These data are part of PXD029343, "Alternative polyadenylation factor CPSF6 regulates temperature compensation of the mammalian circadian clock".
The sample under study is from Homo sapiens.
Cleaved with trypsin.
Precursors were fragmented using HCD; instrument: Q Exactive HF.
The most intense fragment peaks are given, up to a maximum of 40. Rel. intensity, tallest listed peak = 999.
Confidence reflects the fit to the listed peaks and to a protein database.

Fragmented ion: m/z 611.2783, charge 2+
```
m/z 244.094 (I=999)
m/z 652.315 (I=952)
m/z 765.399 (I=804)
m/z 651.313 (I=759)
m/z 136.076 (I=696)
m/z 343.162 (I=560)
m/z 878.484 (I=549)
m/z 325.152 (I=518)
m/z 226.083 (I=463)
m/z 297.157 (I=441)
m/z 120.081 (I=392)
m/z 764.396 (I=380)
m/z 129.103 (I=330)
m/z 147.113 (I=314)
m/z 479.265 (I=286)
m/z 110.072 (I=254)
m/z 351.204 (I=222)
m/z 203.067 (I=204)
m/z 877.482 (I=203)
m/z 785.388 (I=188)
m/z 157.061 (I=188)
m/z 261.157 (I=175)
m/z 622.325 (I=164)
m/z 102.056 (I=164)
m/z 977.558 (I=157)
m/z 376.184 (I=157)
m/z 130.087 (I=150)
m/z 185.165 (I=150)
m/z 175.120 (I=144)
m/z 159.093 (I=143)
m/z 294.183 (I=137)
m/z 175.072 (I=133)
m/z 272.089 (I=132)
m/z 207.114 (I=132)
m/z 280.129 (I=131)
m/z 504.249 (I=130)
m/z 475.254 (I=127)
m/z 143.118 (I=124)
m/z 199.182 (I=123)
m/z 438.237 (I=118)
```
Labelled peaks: 147.113 = y1, 261.157 = y2, 376.184 = y3, 475.254 = y4, 622.325 = y5, 785.388 = y6, 203.067 = b2, 129.103 = y1-H2O, 130.087 = y1-NH3, 272.089 = b3-H2O, 175.072 = a2, 120.081 = F immonium, 136.076 = Y immonium
Top hit: SDSFYFVDNK
Certainty: 99%
Mods: none
Precursor error: +5.8 ppm
Bond coverage: 7 of 9
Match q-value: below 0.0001
Protein: Protein unc-119 homolog B (UNC119B, A6NIH7)
Taxon: Homo sapiens
Neutral mass: 1220.542 Da
Stretches of unproven order: S1-D2, S3-F4